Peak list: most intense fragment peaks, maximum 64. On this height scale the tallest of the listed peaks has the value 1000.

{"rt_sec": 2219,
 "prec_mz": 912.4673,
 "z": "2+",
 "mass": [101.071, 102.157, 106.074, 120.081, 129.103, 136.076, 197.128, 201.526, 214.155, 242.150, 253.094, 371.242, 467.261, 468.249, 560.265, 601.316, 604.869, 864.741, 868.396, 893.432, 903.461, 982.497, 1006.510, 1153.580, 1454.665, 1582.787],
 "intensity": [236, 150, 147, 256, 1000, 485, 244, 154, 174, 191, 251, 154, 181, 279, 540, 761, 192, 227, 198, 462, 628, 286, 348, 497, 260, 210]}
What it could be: {"QIKDWFIYEPDLEK": 0.90}
Molecular formula: C87H126N18O25
Theoretical neutral mass: 1822.9142 Da
Cleavages seen: 6 of 13
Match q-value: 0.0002
Observed mass: 1822.920 Da
Annotated peaks:
101.071,a1+
120.081,imm. F
129.103,y1-H2O+
136.076,imm. Y
214.155,a2+
242.150,b2+
467.261,b4-H2O+
468.249,b4-NH3+
601.316,y5+
893.432,y7+
903.461,p-H2O++
1006.510,y8+
1153.580,y9+
1454.665,y11+
1582.787,y12+

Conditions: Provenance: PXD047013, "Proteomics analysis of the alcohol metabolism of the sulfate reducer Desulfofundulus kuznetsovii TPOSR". organism=Desulfofundulus sp. TPOSR. Sample details: strain: TPOSR (DSM 110707); genome: GCF_011393055.1; material: cells; treatment: lactate (20 mM) as electron donor; time: mid-exponential phase. Digest: trypsin. The spectra come from Orbitrap Exploris 480, and fragmentation was by HCD.